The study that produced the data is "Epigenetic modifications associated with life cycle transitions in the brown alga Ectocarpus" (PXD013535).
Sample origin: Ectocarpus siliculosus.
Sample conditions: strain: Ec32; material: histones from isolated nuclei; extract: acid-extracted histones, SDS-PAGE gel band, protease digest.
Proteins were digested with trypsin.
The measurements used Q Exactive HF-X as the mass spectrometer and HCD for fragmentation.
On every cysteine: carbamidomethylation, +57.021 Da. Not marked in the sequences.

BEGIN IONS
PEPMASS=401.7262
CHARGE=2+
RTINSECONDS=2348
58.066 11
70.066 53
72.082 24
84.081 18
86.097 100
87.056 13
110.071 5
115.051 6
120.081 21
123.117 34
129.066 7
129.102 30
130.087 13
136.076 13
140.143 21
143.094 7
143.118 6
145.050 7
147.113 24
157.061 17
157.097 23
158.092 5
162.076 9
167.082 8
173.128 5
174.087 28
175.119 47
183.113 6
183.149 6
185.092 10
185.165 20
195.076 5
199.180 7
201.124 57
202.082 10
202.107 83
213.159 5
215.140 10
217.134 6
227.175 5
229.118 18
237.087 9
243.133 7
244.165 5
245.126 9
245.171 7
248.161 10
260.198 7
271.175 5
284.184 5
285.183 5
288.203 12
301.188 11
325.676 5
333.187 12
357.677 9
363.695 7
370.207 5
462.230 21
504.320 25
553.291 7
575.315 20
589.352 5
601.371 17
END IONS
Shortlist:
1) NSPPFLK [95%]
Modifications: none; Theoretical neutral mass: 801.4385 Da; Explained intensity: 36%; Bonds covered: 4 of 6; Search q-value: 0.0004; Source protein: Mgm1 homolog, dynamin-related GTPase (Mgm1, D8LJA2); Organism: Ectocarpus siliculosus; Stretches of unproven order: N1-S2, P4-F5
What each peak is:
* 86.097 = imm. L/I
* 70.066 = imm. P
* 129.102 = y1-H2O
* 174.087 = a2
* 504.320 = y4
* 147.113 = y1
* 120.081 = imm. F
* 84.081 = imm. K-NH3
* 601.371 = y5
* 87.056 = a1
* 130.087 = y1-NH3
* 301.188 = y5^2+
* 202.082 = b2
* 260.198 = y2